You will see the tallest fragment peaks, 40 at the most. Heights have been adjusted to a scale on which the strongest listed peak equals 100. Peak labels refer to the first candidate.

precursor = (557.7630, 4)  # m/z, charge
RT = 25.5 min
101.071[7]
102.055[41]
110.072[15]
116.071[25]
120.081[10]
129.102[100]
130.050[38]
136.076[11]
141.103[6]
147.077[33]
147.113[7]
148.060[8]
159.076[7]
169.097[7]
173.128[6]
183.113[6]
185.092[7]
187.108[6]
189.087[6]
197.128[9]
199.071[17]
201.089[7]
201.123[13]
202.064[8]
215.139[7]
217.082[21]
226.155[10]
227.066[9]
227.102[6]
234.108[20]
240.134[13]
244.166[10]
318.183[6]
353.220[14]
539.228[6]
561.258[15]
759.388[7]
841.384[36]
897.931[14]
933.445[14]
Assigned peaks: y1 +Q (147.077); y2 +S (234.108); b14(2+) (841.384); b14(3+) (561.258); b15(2+) +I (897.931); b16(2+) +A (933.445); y1-17 (130.050); y2-17 (217.082); Imm-Q (101.071); Imm-E (102.055); Imm-H (110.072)
Candidate: KVQHEMEEAQERADIAESQ (confidence 0.90)
PTMs: none
Formula: C90H146N28O36S
Mass error: +2.4 ppm
Matched intensity: 42%

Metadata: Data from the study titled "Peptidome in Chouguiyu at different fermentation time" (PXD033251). Sample species: Siniperca chuatsi. The study profiles the peptidome of Chouguiyu, a traditional fermented mandarin fish, after 0, 4 and 8 days of fermentation, with three samples per time point. It aims to identify ACE inhibitory peptides, their precursor proteins, and the microbes whose proteases may form them. Recorded for this sample: material: fermented fish (Chouguiyu); treatment: spontaneous fermentation; time: 8 days fermentation; extract: peptide extract (0.01 M HCl, ethanol deproteinised). Was there a digestion step? No, the peptides were measured without protease treatment. Spectra from Q Exactive HF, fragmentation method HCD.